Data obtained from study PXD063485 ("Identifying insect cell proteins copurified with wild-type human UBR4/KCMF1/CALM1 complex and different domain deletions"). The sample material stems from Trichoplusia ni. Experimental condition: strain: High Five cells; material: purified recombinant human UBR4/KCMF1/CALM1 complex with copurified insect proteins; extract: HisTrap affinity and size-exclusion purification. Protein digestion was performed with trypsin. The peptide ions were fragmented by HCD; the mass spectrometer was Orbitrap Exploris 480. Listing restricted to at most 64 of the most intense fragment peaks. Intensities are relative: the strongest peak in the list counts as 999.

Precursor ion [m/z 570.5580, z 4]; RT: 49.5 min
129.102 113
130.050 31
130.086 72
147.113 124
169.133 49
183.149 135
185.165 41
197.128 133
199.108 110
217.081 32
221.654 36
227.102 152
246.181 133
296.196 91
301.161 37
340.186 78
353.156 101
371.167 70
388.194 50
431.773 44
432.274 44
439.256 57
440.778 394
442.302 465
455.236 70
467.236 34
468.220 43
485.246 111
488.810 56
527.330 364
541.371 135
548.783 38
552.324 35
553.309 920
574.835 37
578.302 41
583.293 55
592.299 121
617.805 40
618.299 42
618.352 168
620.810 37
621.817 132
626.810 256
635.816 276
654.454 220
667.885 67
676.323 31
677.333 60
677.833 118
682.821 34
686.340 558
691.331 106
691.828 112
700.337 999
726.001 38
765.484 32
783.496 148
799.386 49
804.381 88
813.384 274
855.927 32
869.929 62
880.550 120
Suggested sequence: QPRQRQQSSSSEPELVPVVK
Estimated confidence: very high, 99%
Theoretical neutral mass: 2278.2030 Da
Explained intensity: 59%
Bonds covered: 10 of 19
Protein's organism: Trichoplusia ni
Precursor neutral mass: 2278.203 Da
Peak labels: 700.337 = b12^2+, 442.302 = y4, 440.778 = y8^2+, 635.816 = b11^2+, 813.384 = b14^2+, 626.810 = b11-H2O^2+, 654.454 = y6, 227.102 = int(EP), 783.496 = y7, 541.371 = y5, 197.128 = int(VP), 246.181 = y2, 147.113 = y1, 592.299 = b10^2+, 880.550 = y8, 129.102 = y1-H2O, 691.828 = b12-NH3^2+, 199.108 = int(EP-CO), 691.331 = b12-H2O^2+, 296.196 = int(VPV), 804.381 = b14-H2O^2+, 340.186 = int(PEL), 130.086 = y1-NH3, 869.929 = b15^2+, 439.256 = int(PELV), 583.293 = b10-H2O^2+, 169.133 = int(VP-CO), 432.274 = y8-H2O^2+ isotope, 431.773 = y8-H2O^2+, 548.783 = b9^2+, 221.654 = y4^2+, 765.484 = y7-H2O, 217.081 = int(SE)